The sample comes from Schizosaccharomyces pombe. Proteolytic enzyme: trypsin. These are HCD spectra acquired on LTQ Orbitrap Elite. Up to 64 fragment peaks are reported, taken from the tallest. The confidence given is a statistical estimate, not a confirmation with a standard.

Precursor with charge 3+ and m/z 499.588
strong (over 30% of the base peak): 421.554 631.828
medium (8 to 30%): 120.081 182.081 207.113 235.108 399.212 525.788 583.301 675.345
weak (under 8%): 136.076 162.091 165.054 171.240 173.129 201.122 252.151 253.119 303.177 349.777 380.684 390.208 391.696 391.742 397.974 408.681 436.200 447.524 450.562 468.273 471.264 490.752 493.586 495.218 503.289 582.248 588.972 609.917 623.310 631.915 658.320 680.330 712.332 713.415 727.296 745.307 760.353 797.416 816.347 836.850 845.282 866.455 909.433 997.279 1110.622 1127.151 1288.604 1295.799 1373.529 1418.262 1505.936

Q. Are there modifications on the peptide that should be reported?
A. Modifications to report: none.

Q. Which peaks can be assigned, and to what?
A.
303.177 y3 +AGR
390.208 y4 +S
503.289 y5 +L
252.151 y5(2+)
468.273 y8(2+) +RYI
525.788 y9(2+) +D
583.301 y10(2+) +D
631.828 y11(2+) +P
421.554 y11(3+)
675.345 y12(2+) +S
450.562 y12(3+)
235.108 b2 +FS
623.310 y11-NH3(2+)
207.113 a2
493.586 precursor-H2O(3+)
173.129 int LS-CO
201.122 int LS
120.081 immonium F
136.076 immonium Y

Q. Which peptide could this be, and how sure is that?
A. FSPDDRYILSAGR
Confidence: confident